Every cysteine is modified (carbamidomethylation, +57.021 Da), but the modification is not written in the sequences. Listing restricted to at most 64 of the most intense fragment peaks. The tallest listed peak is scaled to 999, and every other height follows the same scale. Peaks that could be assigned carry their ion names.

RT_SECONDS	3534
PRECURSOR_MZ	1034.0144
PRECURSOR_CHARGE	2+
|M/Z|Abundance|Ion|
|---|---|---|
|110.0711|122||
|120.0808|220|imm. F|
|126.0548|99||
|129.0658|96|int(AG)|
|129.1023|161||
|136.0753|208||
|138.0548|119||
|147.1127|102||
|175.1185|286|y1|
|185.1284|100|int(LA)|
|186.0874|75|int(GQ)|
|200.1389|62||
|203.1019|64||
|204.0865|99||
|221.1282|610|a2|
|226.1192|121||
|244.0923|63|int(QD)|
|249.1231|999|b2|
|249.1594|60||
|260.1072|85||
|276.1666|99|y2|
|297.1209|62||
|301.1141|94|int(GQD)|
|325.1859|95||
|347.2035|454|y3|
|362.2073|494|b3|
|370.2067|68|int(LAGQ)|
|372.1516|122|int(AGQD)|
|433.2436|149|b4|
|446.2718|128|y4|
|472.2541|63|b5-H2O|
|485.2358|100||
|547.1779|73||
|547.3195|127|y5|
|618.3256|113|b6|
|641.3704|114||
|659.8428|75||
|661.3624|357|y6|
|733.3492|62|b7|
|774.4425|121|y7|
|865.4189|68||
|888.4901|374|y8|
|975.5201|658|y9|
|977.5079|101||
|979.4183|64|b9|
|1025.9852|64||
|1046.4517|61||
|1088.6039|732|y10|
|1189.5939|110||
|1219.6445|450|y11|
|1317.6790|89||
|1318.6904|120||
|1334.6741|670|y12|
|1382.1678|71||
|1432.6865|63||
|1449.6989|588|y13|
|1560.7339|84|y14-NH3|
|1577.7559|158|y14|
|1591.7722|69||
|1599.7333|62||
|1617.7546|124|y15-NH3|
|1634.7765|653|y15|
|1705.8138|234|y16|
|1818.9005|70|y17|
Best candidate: TFLAGQDN(deam)MLSNINTVATR
Match probability: 99%
Formula: C87H143N25O31S | Precursor error: +1.9 ppm | Share of listed intensity explained: 78% | Cleavages seen: 17 of 18 | Neutral mass: 2066.014 Da

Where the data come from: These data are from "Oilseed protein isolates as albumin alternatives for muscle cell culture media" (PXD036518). Experimental condition: organism: Brassica napus; material: rapeseed protein isolate; extract: alkaline extraction, acid precipitation, soluble at pH 7.2, ultrafiltration 3 kDa. Proteolysis: trypsin. These are HCD spectra acquired on Orbitrap Exploris 480.